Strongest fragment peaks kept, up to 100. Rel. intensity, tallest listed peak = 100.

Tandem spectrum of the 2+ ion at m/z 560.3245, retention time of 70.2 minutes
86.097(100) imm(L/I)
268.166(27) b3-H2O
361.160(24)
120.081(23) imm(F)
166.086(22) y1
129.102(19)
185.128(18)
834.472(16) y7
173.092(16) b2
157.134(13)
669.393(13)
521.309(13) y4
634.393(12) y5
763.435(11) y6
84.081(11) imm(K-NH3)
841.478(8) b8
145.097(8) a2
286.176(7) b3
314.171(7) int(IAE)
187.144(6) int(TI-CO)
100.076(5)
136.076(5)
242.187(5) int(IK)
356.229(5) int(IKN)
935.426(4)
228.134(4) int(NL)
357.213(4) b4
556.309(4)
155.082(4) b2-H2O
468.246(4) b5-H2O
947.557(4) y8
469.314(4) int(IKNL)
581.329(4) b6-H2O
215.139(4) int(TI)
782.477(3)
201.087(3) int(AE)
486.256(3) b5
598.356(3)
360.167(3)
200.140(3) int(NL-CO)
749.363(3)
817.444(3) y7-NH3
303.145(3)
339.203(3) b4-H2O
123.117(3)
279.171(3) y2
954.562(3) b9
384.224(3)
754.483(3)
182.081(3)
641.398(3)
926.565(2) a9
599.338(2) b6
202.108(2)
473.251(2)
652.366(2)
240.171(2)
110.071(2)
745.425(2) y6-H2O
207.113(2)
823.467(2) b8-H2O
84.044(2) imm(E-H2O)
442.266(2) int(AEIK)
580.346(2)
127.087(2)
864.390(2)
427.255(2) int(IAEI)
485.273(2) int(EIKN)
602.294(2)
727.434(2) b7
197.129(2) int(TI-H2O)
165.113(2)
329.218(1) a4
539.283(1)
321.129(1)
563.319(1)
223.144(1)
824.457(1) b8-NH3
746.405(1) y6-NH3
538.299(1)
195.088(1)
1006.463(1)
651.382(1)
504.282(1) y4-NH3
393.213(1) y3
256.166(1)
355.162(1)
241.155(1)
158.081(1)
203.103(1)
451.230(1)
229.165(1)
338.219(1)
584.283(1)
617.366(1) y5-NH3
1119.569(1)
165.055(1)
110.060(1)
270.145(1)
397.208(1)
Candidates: {"ATIAEIKNLF": "99%"}
Monoisotopic mass: 1118.6336 Da; Cleavages seen: 8 of 9; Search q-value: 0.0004; From protein: Very-long-chain enoyl-CoA reductase (TECR, Q9NZ01); Organism: Homo sapiens
Another precursor seems to contribute: LAADFEIGHF, charge 2, m/z 560.28; its peaks: b2 185.128, b3 256.166, y2 303.145, y3 360.167, y4 473.251, y5 602.294, y6 749.363, y7 864.390, y8 935.426, y9 1006.463

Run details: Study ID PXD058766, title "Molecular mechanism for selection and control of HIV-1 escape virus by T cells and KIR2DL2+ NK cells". Species listed for the study: Homo sapiens and Human immunodeficiency virus 1. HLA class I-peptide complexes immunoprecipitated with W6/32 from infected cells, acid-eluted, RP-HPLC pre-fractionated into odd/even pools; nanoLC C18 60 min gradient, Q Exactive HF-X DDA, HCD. The sample: strain: CD4.221-C*12:02; material: B lymphoblastoid cells; treatment: HIV-1 NL4-3 PolV472A infection; genotype: virus Pol V472A mutant; time: 3 days post infection; extract: HLA class I peptides (W6/32 immunoprecipitation); fraction: even fraction pool. Keep in mind that nobody digested this sample with a protease before measuring it.